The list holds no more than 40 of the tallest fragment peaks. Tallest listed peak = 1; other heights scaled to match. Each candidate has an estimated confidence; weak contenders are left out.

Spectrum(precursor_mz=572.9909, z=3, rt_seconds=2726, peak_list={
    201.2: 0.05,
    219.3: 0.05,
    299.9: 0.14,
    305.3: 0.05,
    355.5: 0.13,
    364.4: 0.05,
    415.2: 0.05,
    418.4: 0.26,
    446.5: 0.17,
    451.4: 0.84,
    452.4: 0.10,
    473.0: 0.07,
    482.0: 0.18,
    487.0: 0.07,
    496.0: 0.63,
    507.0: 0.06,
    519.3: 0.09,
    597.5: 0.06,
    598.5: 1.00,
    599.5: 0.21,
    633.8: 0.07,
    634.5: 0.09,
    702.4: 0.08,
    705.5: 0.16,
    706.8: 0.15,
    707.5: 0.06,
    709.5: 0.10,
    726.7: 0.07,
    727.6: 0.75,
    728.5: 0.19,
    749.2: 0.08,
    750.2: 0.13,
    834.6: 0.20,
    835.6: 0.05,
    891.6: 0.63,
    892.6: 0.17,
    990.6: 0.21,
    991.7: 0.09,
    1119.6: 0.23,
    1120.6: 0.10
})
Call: [iTRAQ8plex]-LTN[Deamidated]AEGVEFK[iTRAQ8plex]
Est. probability: 0.98
Modifications: an iTRAQ 8-plex tag on the N-terminus, deamidation on N3 and an iTRAQ 8-plex tag on K10 | Elemental formula: C63[13C]14H125N17[15N]2O24 | Bonds covered: 9 of 9 | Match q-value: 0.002 | Measured neutral mass: 1715.951 Da | Order taken from the database: none
Fragment ions: y2+ at 598.5, y1+ at 451.4, y3+ at 727.6, b7++ at 496.0, b6+ at 891.6, b1+ at 418.4, b8+ at 1119.6, b7+ at 990.6, y2+ 13C at 599.5, b5+ at 834.6, y3+ 13C at 728.5, b6+ 13C at 892.6, b6++ at 446.5, b4+ at 705.5, y2++ at 299.9, y1+ 13C at 452.4, y3-H2O+ at 709.5, b8+ 13C at 1120.6, b2+ at 519.3, b7+ 13C at 991.7, b3+ at 634.5, b7-H2O++ at 487.0, b9++ at 633.8, y6++ at 507.0, b5+ 13C at 835.6, y3++ at 364.4

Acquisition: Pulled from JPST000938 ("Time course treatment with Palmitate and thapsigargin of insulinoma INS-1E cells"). Sampled organism(s): Rattus rattus. Experimental condition: material: INS-1E insulinoma cells; strain: INS-1E. Proteins were digested with trypsin. Fragmentation by CID; spectra measured on LTQ Orbitrap Velos. Low-resolution MS/MS; allow 0.5 m/z on fragment masses.